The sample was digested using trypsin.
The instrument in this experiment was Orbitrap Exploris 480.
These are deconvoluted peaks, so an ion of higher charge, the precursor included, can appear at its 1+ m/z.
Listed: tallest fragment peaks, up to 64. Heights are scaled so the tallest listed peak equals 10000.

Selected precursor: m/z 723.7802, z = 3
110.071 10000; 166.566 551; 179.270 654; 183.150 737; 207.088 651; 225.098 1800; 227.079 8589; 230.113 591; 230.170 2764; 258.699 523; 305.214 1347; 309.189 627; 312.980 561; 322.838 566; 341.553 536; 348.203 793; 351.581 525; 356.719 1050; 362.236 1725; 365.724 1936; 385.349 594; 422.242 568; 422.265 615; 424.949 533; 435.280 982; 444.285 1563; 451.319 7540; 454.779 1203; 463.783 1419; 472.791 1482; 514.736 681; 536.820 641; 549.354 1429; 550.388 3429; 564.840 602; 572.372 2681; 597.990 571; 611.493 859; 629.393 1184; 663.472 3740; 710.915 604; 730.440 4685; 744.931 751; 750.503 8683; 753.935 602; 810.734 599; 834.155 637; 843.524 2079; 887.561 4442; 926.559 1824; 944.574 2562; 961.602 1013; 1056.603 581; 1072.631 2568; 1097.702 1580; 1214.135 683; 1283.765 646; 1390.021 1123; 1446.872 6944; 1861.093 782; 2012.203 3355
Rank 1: [+304.2071]-GPLGTLTQPIHSLVK[+304.2071] (prob. 99%)
PTMs: a TMTpro tag on the N-terminus and a TMTpro tag on K15
Elemental formula: C87[13C]14H171N21[15N]4O26
Calculated mass: 2168.3178 Da
Mass error: +0.4 ppm
Explained intensity: 60%
Bond coverage: 12 of 14
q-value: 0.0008
Annotated peaks: 110.07 = immonium H, 750.50 = y(4), 451.32 = y(1), 730.44 = b(5), 887.56 = y(5), 663.47 = y(3), 550.39 = y(2), 572.37 = b(3), 1072.63 = b(8), 944.57 = b(7), 843.52 = b(6), 926.56 = b(7)-H2O, 225.10 = internal HS, 362.24 = b(1), 1097.70 = y(7), 444.29 = y(5)++, 549.35 = y(7)++, 305.21 = whole tag, 629.39 = b(4), 435.28 = y(5)-H2O++, 348.20 = internal PIH, 744.93 = b(12)-H2O++, 207.09 = internal HS-H2O, 753.94 = b(12)++, 230.11 = internal TQ